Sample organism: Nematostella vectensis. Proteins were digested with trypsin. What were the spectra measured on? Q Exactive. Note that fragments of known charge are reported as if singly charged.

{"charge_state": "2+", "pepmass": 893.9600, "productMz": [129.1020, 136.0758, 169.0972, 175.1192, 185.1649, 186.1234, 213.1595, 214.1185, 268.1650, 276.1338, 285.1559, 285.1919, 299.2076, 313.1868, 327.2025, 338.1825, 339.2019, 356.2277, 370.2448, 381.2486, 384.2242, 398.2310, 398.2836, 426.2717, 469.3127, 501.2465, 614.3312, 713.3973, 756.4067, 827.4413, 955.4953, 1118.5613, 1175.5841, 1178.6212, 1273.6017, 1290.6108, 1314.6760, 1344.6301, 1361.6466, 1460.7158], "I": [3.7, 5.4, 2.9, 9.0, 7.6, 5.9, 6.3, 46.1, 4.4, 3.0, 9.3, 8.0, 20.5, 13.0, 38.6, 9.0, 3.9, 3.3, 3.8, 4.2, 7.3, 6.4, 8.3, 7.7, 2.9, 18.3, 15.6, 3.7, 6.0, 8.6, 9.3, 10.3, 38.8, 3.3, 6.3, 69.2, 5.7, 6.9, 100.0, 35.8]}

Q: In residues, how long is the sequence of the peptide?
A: 16 residues long.

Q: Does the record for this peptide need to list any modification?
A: Yes (deamidation on N7).

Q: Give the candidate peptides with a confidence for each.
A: GGVIVAN[Deamidated]GYQNVIYYR [99%]

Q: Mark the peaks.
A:
mz,ion
136.0758,Y immonium
175.1192,y1
185.1649,int. VI-CO
186.1234,a3
213.1595,int. VI
214.1185,b3
299.2076,a4
327.2025,b4
338.1825,y2
426.2717,b5
501.2465,y3
614.3312,y4
713.3973,y5
827.4413,y6
955.4953,y7
1118.5613,y8
1175.5841,y9
1290.6108,y10
1344.6301,y11-NH3
1361.6466,y11
1460.7158,y12

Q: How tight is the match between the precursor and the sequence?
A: The theoretical m/z is 893.9598, which gives an error of +0.3 ppm.

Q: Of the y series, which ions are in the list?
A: y1, y2, y3, y4, y5, y6, y7, y8, y9, y10, y11 and y12.